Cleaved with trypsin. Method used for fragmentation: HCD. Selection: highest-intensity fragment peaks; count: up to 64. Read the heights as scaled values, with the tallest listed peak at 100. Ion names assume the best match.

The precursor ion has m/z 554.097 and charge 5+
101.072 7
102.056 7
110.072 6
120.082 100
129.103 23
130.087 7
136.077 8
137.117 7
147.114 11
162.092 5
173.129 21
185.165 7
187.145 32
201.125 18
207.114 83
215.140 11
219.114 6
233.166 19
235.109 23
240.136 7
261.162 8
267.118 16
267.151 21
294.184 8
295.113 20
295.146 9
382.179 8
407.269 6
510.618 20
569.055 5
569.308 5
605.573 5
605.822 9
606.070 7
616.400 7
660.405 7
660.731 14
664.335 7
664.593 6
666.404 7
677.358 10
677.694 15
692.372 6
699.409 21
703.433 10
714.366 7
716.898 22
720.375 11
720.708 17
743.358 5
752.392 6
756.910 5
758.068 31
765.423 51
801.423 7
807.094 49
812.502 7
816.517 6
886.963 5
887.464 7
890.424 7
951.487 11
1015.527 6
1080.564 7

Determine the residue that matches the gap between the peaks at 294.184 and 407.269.
The match is leucine or isoleucine (L/I): gap 113.085, residue mass 113.084.

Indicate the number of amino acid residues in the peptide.
It has 23 residues.

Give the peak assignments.
147.114: y1+ | 294.184: y2+ | 407.269: y3+ | 716.898: y12++ | 765.423: y13++ | 510.618: y13+++ | 886.963: y15++ | 951.487: y16++ | 1015.527: y17++ | 677.358: y17+++ | 720.375: y18+++ | 758.068: y19+++ | 807.094: y20+++ | 201.125: b2+ | 129.103: y1-H2O+ | 130.087: y1-NH3+ | 756.910: y13-NH3++ | 173.129: a2+ | 692.372: precursor++++ | 187.145: int LT-CO | 207.114: int SF-CO | 215.140: int LT | 233.166: int FL-CO | 235.109: int SF | 261.162: int FL | 267.151: int FF-CO | 295.146: int FF | 382.179: int SFF | 102.056: E immonium | 120.082: F immonium | 677.694: y17+++ isotope | 720.708: y18+++ isotope | 887.464: y15++ isotope

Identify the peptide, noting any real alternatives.
1. ISFFLEKENEPPGRELTKEDLFK (secure)

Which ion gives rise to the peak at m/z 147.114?
m/z 147.114 is assigned as y1+, that is, the last residue (K), charge 1+.

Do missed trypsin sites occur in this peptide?
The number of missed sites is 3: after K7, R14 and K18.

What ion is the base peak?
m/z: 120.082 | Ion: F immonium | Description: the immonium ion of phenylalanine